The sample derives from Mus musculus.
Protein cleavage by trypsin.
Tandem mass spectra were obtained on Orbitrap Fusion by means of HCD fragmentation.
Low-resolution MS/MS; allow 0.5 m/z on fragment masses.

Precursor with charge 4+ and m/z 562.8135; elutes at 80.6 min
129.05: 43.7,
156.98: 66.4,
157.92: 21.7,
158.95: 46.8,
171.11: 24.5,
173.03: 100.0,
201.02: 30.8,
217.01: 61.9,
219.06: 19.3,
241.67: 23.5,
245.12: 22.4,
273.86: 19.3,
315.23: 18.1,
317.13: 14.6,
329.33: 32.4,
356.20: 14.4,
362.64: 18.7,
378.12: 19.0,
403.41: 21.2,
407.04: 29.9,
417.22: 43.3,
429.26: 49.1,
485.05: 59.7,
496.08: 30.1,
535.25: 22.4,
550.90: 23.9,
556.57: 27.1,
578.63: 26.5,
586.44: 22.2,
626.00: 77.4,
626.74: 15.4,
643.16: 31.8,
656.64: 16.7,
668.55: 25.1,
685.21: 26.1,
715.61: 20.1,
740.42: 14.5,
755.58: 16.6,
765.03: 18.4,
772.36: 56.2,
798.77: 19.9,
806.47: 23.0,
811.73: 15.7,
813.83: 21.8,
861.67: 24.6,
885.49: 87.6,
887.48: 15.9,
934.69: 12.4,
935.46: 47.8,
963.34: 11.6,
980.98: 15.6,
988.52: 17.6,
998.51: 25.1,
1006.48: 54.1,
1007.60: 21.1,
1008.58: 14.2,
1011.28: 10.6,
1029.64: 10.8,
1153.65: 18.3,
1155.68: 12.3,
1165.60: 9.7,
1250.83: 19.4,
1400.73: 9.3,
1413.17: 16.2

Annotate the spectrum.
129.05: y1-H2O
173.03: a2
201.02: b2
535.25: y4
578.63: y16^3
626.00: y11^2
772.36: b8
806.47: y7
885.49: b9
935.46: y8
988.52: y9-H2O
998.51: b10
1006.48: y9
1007.60: y9+i
1153.65: y10

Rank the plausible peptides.
SLGRTAEGLLPFAEAEAFLKK, very strong, 99%

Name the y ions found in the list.
y4, y7, y8, y9, y10, y11 and y16.

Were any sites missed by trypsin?
Missed cleavages: 2; C-terminal to R4 and K20.

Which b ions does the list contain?
b2, b8, b9 and b10.